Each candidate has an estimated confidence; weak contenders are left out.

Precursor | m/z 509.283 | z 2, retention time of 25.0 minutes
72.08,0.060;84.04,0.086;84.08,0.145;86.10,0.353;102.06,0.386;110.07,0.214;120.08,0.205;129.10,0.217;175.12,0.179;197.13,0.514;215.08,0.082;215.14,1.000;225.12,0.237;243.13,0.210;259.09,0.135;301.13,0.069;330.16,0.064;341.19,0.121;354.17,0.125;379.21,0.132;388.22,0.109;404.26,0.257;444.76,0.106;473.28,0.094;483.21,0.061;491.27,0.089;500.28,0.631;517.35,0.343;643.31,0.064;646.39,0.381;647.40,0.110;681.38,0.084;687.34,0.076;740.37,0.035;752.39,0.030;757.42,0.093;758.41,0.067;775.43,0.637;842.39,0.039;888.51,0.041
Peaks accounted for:
ion	m/z
y3	404.26
y4	517.35
y5	646.39
y6	775.43
y6(2+)	388.22
y7	888.51
y7(2+)	444.76
b2	243.13
y1-H2O	129.10
y6-H2O	757.42
y6-H2O(2+)	379.21
b2-H2O	225.12
b3-H2O	354.17
b4-H2O	483.21
b6-H2O	752.39
a1	102.06
a2	215.14
precursor-H2O(2+)	500.28
int(EE)	259.09
immonium E-H2O	84.04
immonium K-NH3	84.08
immonium L/I	86.10
Plausible peptides: {"ELEEIRTK": 0.98}
Mods: none | Theoretical neutral mass: 1016.5502 Da | Intensity explained: 73% | Bond coverage: 5 of 7 | Precursor neutral mass: 1016.551 Da | Order not fixed by the main ion series: R6-K8

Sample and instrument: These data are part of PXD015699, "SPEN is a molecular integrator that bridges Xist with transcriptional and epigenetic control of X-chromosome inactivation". Organism(s): Mus musculus. Sample conditions: material: nuclear extract; extract: GFP-trap immunoprecipitate. Protein cleavage by trypsin. Instrument: Q Exactive HF-X, HCD.